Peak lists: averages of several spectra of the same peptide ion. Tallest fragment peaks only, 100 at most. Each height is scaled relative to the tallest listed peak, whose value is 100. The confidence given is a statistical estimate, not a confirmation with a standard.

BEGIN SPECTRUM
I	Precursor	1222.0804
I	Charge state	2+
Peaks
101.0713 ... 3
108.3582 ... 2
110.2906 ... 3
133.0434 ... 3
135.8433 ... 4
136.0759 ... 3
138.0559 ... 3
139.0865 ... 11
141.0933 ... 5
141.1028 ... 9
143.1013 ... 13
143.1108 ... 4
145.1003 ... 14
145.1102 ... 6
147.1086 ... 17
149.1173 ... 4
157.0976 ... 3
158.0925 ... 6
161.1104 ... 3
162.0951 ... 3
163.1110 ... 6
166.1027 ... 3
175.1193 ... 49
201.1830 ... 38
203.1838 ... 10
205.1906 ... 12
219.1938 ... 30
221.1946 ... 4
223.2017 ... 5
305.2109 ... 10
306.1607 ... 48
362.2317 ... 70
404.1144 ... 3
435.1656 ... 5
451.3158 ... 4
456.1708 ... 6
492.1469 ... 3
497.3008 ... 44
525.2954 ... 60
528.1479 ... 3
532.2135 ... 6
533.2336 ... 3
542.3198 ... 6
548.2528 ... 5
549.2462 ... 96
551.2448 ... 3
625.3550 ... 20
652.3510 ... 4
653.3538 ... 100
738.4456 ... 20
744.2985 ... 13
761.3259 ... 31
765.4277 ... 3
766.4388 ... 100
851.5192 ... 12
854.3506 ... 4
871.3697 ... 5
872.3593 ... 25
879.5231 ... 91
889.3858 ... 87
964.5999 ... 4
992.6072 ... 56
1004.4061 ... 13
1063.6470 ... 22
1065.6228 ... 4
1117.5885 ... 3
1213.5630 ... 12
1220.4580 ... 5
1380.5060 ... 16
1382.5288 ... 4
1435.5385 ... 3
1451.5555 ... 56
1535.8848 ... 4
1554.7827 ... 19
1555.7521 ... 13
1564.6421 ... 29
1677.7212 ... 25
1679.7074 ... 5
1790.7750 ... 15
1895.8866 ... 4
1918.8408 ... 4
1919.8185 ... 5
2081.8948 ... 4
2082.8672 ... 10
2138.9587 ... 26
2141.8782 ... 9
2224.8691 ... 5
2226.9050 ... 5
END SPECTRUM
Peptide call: [iTRAQ8plex]-GYQLLIAC[Carbamidomethyl]SEDQPDNEMR 99%
Protein's organism: Escherichia coli
Order not shown by the fragments: S9-E10, P13-D14, N15-E16
Fragment matches:
y1	175.1193
y2	306.1607
y4	549.2462
y6	761.3259
y7	889.3858
y8	1004.4061
y10	1220.4580
y11	1380.5060
y12	1451.5555
y13	1564.6421
y14	1677.7212
y15	1790.7750
y16	1918.8408
y17	2081.8948
b1	362.2317
b2	525.2954
b3	653.3538
b4	766.4388
b5	879.5231
b6	992.6072
b7	1063.6470
b11	1554.7827
y1-NH3	158.0925
y4-NH3	532.2135
y6-NH3	744.2985
y7-H2O	871.3697
y7-NH3	872.3593
a2	497.3008
a3	625.3550
a4	738.4456
a5	851.5192
a6	964.5999
p-NH3²⁺	1213.5630
internal-DQPD	456.1708
Q immonium	101.0713
C(cam) immonium	133.0434
Y immonium	136.0759
intact tag	305.2109
y16 iso1	1919.8185
y17 iso1	2082.8672

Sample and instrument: The sample is from Escherichia coli. Peptide fragmentation: HCD.